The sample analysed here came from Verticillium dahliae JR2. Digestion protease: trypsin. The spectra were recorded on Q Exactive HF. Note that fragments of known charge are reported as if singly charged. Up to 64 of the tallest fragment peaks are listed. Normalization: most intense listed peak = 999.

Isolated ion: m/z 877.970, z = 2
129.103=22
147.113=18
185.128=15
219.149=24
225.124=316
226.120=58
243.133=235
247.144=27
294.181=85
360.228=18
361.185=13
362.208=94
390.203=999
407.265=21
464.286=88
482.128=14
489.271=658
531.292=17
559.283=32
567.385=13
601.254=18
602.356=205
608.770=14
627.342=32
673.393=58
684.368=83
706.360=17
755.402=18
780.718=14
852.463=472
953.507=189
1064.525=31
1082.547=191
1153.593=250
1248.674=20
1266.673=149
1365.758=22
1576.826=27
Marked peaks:
* 147.113 = y1 +K
* 294.181 = y2 +F
* 407.265 = y3 +L
* 464.286 = y4 +G
* 627.342 = y5 +Y
* 684.368 = y6 +G
* 755.402 = y7 +A
* 852.463 = y8 +P
* 953.507 = y9 +T
* 1082.547 = y10 +E
* 1153.593 = y11 +A
* 1266.673 = y12 +L
* 1365.758 = y13 +V
* 243.133 = b2 +(ac)-SL
* 390.203 = b3 +F
* 489.271 = b4 +V
* 602.356 = b5 +L
* 673.393 = b6 +A
* 129.103 = y1-H2O
* 1248.674 = y12-H2O
* 225.124 = b2-H2O
* 362.208 = a3
* 185.128 = int. LA
* 219.149 = int. FV-CO
* 226.120 = int. PAG
* 247.144 = int. FV
* 360.228 = int. LFV
Assignment: (ac)-SLFVLAETPAGYGLFK 99%
Monoisotopic mass: 1753.9291 Da
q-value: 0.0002
Taxon: Verticillium dahliae
Precursor neutral mass: 1753.925 Da
Order not shown by the fragments: S1-L2